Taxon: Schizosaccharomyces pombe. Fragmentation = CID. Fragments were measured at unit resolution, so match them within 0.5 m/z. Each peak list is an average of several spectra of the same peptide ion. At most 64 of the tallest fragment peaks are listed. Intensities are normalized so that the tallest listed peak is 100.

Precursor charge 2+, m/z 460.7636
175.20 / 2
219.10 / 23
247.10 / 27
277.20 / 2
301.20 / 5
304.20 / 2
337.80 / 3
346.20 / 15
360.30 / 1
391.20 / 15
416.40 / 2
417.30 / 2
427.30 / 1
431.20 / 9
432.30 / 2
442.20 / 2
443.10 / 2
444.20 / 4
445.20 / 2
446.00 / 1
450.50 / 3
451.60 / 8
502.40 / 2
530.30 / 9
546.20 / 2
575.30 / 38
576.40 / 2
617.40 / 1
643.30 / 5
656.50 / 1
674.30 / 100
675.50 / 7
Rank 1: FVVIASER
Probability correct: 99%
Next best: -
Modifications: none
Calculated monoisotopic mass: 919.5127 Da
Intensity explained: 85%
Species: Schizosaccharomyces pombe
Order not fixed by the main ion series: F1-V2, I4-A5
Matched peaks: [(175.20, "y1"), (219.10, "a2"), (247.10, "b2"), (337.80, "y6++"), (346.20, "b3"), (391.20, "y3"), (431.20, "a4"), (444.20, "y4-H2O"), (451.60, "precursor-H2O++"), (530.30, "b5"), (575.30, "y5"), (576.40, "y5 isotope"), (617.40, "b6"), (674.30, "y6")]